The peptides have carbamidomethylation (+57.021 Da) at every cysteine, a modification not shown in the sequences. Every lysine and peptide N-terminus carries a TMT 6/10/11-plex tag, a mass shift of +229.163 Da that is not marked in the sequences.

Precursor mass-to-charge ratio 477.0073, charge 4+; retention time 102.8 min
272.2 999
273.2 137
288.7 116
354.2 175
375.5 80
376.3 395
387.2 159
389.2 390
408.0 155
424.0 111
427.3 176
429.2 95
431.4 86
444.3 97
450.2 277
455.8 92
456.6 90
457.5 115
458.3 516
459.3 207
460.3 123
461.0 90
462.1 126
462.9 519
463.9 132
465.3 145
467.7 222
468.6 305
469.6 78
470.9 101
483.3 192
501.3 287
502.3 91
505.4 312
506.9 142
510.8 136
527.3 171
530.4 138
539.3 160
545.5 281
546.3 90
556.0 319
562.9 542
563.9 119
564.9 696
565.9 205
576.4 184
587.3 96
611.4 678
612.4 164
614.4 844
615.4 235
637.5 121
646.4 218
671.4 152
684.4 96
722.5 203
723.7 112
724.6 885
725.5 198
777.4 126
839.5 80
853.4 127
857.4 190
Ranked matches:
- EAALYPHLPPEADPR, 99%
Molecular formula: C84[13C]4H134N21[15N]O25 | Cleavages seen: 9 of 14 | From protein: Sequestosome-1 (SQSTM1, Q13501) | Protein positions: 379-393 | Observed mass: 1904.000 Da
Fragment assignments:
272.2 999 <y2>
273.2 137 <?>
288.7 116 <?>
354.2 175 <?>
375.5 80 <?>
376.3 395 <?>
387.2 159 <y3>
389.2 390 <?>
408.0 155 <?>
424.0 111 <?>
427.3 176 <?>
429.2 95 <?>
431.4 86 <?>
444.3 97 <?>
450.2 277 <?>
455.8 92 <?>
456.6 90 <?>
457.5 115 <?>
458.3 516 <y4>
459.3 207 <y4 M+1>
460.3 123 <?>
461.0 90 <?>
462.1 126 <?>
462.9 519 <?>
463.9 132 <?>
465.3 145 <?>
467.7 222 <?>
468.6 305 <?>
469.6 78 <?>
470.9 101 <?>
483.3 192 <b3-H2O>
501.3 287 <b3>
502.3 91 <b3 M+1>
505.4 312 <?>
506.9 142 <?>
510.8 136 <?>
527.3 171 <?>
530.4 138 <?>
539.3 160 <?>
545.5 281 <?>
546.3 90 <?>
556.0 319 <?>
562.9 542 <b8++>
563.9 119 <?>
564.9 696 <y10++>
565.9 205 <?>
576.4 184 <?>
587.3 96 <y5>
611.4 678 <b9++>
612.4 164 <?>
614.4 844 <b4>
615.4 235 <b4 M+1>
637.5 121 <?>
646.4 218 <y11++>
671.4 152 <?>
684.4 96 <y6>
722.5 203 <?>
723.7 112 <?>
724.6 885 <b11++>
725.5 198 <?>
777.4 126 <b5>
839.5 80 <?>
853.4 127 <?>
857.4 190 <?>

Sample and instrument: Sample source (organism): Homo sapiens. Enzyme: trypsin. Precursors were fragmented using CID; instrument: Orbitrap Fusion. The fragment scans are low resolution (about ±0.5 m/z).